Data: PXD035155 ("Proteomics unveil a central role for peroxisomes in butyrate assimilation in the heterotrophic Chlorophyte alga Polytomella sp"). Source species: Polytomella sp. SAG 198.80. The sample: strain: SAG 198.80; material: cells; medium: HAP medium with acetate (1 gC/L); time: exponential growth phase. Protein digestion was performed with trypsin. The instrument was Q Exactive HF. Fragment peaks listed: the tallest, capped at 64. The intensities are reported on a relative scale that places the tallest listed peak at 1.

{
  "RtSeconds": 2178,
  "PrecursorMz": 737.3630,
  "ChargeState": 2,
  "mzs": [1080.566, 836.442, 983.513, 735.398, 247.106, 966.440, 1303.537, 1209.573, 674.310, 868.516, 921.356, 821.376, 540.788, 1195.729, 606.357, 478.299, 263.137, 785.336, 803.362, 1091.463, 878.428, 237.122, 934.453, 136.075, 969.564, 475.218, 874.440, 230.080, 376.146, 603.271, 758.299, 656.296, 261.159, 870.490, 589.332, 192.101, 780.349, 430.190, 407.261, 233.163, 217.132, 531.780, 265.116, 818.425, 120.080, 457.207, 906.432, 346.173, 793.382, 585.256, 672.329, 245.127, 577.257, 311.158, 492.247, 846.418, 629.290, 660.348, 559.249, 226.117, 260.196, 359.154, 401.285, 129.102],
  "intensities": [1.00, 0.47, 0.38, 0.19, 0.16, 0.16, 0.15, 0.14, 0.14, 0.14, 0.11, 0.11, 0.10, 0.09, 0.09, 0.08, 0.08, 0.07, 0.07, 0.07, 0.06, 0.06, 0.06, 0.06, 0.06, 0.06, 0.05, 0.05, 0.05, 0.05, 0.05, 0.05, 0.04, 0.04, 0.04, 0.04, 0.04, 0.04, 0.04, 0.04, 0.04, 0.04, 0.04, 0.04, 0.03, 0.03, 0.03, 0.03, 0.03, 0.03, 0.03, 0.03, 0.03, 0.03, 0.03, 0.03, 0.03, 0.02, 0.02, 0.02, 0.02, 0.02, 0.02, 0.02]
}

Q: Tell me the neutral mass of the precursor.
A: It comes to 1472.711 Da, via (m/z − 1.00728) × 2.

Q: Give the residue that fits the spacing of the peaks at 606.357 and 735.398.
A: Subtraction gives 129.041, which matches the residue mass of glutamate (E) (129.043).

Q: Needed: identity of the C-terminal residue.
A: It is lysine (K).

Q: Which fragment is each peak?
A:
260.196	y2+ +LK
407.261	y3+ +F
478.299	y4+ +A
606.357	y5+ +Q
735.398	y6+ +E
836.442	y7+ +T
983.513	y8+ +F
1080.566	y9+ +P
540.788	y9++
265.116	b2+ +YT
129.102	y1-H2O+
589.332	y5-NH3+
531.780	y9-H2O++
247.106	b2-H2O+
376.146	b3-H2O+
237.122	a2+
217.132	PF-CO internal
233.163	FL-CO internal
245.127	PF internal
261.159	FL internal
346.173	PFT internal
359.154	TEQ internal
430.190	TEQA internal
475.218	TEPF internal
603.271	PFTEQ internal
674.310	PFTEQA internal
120.080	immonium F
136.075	immonium Y

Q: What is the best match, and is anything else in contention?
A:
1. YTEPFTEQAFLK - 0.99